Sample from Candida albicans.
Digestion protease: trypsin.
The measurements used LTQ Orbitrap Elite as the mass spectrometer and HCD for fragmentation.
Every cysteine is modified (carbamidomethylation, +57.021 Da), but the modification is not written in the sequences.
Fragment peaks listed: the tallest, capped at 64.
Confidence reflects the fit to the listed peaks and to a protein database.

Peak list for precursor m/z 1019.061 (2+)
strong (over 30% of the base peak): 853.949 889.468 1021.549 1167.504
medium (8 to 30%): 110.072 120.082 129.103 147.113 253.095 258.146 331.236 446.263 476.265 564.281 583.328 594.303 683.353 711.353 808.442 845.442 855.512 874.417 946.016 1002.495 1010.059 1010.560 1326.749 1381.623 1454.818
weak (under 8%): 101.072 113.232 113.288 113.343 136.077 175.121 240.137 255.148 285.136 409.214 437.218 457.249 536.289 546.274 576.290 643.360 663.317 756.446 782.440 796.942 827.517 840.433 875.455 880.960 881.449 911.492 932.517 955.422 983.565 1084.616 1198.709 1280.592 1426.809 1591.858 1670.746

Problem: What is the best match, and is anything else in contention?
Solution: RSTVAQLVQTLEQHDALK 0.99

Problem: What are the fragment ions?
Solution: 101.072 imm. Q | 110.072 imm. H | 129.103 y1-H2O+ | 147.113 y1+ | 331.236 y3+ | 437.218 internal-HDAL | 446.263 y4+ | 583.328 y5+ | 643.360 b6+ | 756.446 b7+ | 827.517 a8+ | 840.433 y7+ | 845.442 b15-NH3++ | 853.949 b15++ | 855.512 b8+ | 880.960 b16-NH3++ | 889.468 b16++ | 932.517 y17-NH3++ | 946.016 b17++ | 983.565 b9+ | 1010.059 precursor-H2O++ | 1010.560 precursor-NH3++ | 1084.616 b10+ | 1326.749 b12+ | 1426.809 a13+ | 1454.818 b13+ | 1591.858 b14+

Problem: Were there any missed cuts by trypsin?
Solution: Number missed: 1, directly after R1.